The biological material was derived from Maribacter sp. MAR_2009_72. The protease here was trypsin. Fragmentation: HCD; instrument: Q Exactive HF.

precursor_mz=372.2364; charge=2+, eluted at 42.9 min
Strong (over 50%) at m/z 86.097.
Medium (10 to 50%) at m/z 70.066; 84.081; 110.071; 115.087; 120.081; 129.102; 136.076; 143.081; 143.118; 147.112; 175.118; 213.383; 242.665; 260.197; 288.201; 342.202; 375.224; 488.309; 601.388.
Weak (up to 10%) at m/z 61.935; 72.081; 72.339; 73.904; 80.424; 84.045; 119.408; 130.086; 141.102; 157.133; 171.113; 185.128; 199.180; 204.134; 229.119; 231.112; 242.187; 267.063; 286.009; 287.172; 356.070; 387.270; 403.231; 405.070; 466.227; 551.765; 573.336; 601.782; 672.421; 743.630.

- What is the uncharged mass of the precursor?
  742.458 Da; that is (m/z − 1.00728) times 2.

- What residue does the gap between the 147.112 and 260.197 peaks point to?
  The step is 113.085; leucine or isoleucine (L/I) has residue mass 113.084 and matches it.

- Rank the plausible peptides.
    AALLDLK [0.99]

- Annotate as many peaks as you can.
  84.081 [immonium K-NH3] | 86.097 [immonium L/I] | 115.087 [a2] | 129.102 [y1-H2O] | 130.086 [y1-NH3] | 143.081 [b2] | 147.112 [y1] | 157.133 [internal-AL-CO] | 185.128 [internal-AL] | 229.119 [internal-LD] | 242.187 [y2-H2O] | 260.197 [y2] | 342.202 [internal-LLD] | 375.224 [y3] | 488.309 [y4] | 601.388 [y5] | 672.421 [y6]